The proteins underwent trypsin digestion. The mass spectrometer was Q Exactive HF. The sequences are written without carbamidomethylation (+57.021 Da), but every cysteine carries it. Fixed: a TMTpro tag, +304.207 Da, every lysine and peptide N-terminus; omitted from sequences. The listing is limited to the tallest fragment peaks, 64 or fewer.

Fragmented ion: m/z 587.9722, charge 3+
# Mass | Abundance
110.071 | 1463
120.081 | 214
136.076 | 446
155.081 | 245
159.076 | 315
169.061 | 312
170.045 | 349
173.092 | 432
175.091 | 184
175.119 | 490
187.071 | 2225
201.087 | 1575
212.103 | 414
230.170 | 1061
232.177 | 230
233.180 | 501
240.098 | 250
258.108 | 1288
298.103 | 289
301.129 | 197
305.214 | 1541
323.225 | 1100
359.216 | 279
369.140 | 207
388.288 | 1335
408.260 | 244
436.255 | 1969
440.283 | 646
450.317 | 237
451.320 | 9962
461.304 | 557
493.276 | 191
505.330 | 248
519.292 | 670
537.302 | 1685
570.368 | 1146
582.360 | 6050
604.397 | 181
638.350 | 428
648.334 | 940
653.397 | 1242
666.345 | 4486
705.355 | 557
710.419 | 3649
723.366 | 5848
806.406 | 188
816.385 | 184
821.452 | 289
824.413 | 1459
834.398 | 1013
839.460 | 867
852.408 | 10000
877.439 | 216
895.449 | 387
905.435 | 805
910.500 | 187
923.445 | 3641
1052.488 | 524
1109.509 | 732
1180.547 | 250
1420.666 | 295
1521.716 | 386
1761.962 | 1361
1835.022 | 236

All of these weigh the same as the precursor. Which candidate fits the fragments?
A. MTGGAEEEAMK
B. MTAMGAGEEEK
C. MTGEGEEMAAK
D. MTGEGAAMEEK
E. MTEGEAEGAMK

MTEGEAEGAMK, choice E. The matched b and y ions number 7 for A, 3 for B, 4 for C, 4 for D and 15 for E.

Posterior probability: 99%
Labelled peaks: [(451.320, "y1+"), (582.360, "y2+"), (653.397, "y3+"), (710.419, "y4+"), (839.460, "y5+"), (910.500, "y6+"), (436.255, "b1+"), (537.302, "b2+"), (666.345, "b3+"), (723.366, "b4+"), (852.408, "b5+"), (923.445, "b6+"), (1052.488, "b7+"), (1109.509, "b8+"), (1180.547, "b9+"), (821.452, "y5-H2O+"), (519.292, "b2-H2O+"), (648.334, "b3-H2O+"), (705.355, "b4-H2O+"), (834.398, "b5-H2O+"), (905.435, "b6-H2O+"), (408.260, "a1+"), (638.350, "a3+"), (824.413, "a5+"), (895.449, "a6+"), (159.076, "internal-EG-CO"), (169.061, "internal-EG-H2O"), (173.092, "internal-EA-CO"), (187.071, "internal-EG"), (201.087, "internal-EA"), (240.098, "internal-GEA-H2O"), (258.108, "internal-GEA"), (305.214, "cleaved tag")]